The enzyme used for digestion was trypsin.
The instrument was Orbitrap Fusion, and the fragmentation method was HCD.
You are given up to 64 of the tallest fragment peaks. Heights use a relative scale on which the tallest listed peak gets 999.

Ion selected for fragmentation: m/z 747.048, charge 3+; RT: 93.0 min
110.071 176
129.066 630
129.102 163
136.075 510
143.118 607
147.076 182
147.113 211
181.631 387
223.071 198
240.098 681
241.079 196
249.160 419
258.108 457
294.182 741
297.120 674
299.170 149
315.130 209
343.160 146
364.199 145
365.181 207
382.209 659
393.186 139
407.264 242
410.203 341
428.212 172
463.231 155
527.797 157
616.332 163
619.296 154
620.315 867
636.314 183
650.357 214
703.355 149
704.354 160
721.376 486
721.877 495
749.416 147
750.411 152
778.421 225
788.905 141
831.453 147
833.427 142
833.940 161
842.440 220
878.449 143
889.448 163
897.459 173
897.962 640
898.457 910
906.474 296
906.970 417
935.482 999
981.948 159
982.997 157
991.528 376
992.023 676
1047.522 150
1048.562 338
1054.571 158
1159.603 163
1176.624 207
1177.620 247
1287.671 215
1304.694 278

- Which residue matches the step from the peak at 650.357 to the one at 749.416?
  The step is 99.059; valine (V) has residue mass 99.068 and matches it.

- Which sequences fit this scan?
  EQGIQEIHQQIGEVNEIFK (high, 99%)

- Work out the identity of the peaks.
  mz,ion
110.07,Imm-H
129.10,y1-H2O
147.11,y1
240.10,b2-H2O
241.08,b2-NH3
258.11,b2
294.18,y2
297.12,b3-H2O
299.17,int(QGI)
315.13,b3
343.16,int(EVN)
407.26,y3
410.20,b4-H2O
428.21,b4
650.36,y5
721.38,y12^2
721.88,y12^2 iso1
749.42,y6
833.43,y14-H2O^2
833.94,y14-NH3^2
842.44,y14^2
878.45,y7
897.46,y15-H2O^2
897.96,y15-NH3^2
898.46,y15-NH3^2 iso1
906.47,y15^2
906.97,y15^2 iso1
935.48,y8
983.00,y17-NH3^2
991.53,y17^2
992.02,y17^2 iso1
1048.56,y9
1159.60,y10-NH3
1176.62,y10
1177.62,y10 iso1
1287.67,y11-NH3
1304.69,y11

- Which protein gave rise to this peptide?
  Syntaxin-22 (SYP22, P93654), residues 182 to 200 (not unique: other genes encoding it, 1).

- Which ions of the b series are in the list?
  b2, b3 and b4.

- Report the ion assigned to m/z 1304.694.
  m/z 1304.694 is assigned as y11, that is, the last 11 residues (QQIGEVNEIFK), charge 1+.

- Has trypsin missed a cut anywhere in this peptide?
  No site was missed.